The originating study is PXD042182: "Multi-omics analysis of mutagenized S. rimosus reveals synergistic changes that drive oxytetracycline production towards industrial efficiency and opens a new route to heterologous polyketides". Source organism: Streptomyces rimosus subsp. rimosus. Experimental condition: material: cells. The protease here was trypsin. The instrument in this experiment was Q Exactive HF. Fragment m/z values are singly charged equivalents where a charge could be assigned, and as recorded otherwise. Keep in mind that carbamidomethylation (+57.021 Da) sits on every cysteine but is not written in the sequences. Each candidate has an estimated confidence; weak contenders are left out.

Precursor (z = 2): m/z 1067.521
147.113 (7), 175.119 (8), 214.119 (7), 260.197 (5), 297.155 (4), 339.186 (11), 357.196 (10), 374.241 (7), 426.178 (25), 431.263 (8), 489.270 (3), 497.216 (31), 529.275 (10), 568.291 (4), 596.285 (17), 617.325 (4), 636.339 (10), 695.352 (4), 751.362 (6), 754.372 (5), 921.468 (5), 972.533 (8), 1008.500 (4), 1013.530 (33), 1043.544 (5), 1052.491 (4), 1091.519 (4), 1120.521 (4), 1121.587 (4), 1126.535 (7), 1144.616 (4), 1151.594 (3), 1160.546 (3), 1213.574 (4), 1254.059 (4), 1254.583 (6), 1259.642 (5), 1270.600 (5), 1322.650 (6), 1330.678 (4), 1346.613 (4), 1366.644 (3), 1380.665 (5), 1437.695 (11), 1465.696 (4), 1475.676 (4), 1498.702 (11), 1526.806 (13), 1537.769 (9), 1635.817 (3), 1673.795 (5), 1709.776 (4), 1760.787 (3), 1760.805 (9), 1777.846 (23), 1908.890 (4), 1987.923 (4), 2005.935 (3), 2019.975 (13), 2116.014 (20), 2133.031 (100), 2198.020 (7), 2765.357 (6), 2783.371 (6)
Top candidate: KPMPNWGSDLSGIDFDNIK
P(correct): 0.99
Molecular formula: C95H144N24O30S | Calculated mass: 2133.0201 Da | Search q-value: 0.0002 | Protein: FeS cluster assembly protein SufB (sufB, A0ABY3Z8R3) | Position in protein: 68-86 | Neutral mass: 2133.027 Da | Order taken from the database: P4-N5, G7-D9
Peak identities:
147.113 → y1
260.197 → y2
339.186 → b3-H2O
357.196 → b3
374.241 → y3
489.270 → y4
568.291 → b5
636.339 → y5
751.362 → y6
754.372 → b6
921.468 → y8
1008.500 → y9
1121.587 → y10
1126.535 → b10
1213.574 → b11
1270.600 → b12
1366.644 → b13-NH3
1380.665 → y13
1498.702 → b14
1760.787 → b16
1760.805 → y16-NH3
1777.846 → y16
1908.890 → y17
1987.923 → b18
2005.935 → y18